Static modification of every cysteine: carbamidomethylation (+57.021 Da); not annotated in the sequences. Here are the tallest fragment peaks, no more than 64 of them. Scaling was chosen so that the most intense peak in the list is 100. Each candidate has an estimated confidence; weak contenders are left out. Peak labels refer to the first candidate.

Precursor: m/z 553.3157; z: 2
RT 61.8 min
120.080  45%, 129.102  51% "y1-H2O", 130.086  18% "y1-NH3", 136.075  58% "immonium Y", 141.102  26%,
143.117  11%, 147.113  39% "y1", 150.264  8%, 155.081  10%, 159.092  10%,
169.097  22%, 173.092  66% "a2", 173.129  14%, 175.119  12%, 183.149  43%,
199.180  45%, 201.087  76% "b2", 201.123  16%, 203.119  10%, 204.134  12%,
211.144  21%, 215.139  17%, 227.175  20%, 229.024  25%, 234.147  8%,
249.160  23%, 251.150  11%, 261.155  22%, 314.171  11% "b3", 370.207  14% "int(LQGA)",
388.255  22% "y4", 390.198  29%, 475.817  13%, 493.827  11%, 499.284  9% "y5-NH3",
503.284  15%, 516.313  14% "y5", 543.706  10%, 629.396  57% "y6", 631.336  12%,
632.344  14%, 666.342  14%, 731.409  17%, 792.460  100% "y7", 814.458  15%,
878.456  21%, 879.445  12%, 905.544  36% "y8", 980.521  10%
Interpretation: AEIYLQGALK (0.99)
Monoisotopic mass: 1104.6179 Da
Precursor mass error: -1.0 ppm
Share of listed intensity explained: 48%
Backbone bonds with an ion: 6 of 9
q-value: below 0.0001
Protein's organism: Homo sapiens
Neutral mass: 1104.617 Da
Residues whose order the peaks leave open: A1-E2, G7-L9

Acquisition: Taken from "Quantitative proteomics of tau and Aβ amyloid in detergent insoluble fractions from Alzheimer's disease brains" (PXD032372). Sample from Homo sapiens. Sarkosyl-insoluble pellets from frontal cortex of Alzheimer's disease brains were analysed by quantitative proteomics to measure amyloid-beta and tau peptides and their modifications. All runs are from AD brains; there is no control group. Sample conditions: material: frontal cortex; clinical group: Alzheimer's disease. The proteins underwent trypsin digestion. Note that the data were acquired on Orbitrap Eclipse with HCD fragmentation.